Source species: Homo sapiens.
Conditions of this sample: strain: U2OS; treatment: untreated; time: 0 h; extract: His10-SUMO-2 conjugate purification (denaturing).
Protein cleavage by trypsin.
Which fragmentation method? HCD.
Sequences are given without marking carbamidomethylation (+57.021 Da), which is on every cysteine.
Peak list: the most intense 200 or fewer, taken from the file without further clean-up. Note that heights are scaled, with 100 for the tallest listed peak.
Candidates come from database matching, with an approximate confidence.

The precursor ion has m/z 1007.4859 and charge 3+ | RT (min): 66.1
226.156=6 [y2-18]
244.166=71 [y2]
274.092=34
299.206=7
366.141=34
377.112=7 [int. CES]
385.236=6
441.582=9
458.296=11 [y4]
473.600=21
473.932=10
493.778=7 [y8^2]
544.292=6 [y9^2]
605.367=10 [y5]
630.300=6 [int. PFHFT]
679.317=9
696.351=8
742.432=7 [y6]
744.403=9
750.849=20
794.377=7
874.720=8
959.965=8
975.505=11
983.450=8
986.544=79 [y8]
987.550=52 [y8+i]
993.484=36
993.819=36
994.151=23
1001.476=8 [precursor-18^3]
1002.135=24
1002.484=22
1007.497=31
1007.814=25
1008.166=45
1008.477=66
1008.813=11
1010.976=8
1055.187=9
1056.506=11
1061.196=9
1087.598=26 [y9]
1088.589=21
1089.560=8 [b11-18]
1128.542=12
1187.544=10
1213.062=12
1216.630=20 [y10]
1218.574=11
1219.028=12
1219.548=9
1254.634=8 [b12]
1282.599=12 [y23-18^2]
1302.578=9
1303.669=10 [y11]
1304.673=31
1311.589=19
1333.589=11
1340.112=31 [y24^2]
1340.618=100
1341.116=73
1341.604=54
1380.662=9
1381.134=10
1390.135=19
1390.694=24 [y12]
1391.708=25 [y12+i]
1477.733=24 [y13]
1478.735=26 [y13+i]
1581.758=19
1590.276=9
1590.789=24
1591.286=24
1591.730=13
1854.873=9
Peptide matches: {"[Carbamyl]-LGKPSAHASQSFCESSSETPFHFTLPK": "90%"}
PTMs: carbamylation on the N-terminus
Chemical formula: C133H198N36O43S
Error: +7.4 ppm
Bonds covered: 12 of 26
Protein: TP53-binding protein 1 (TP53BP1, Q12888)
Residues: 884-910
Precursor neutral mass: 3019.436 Da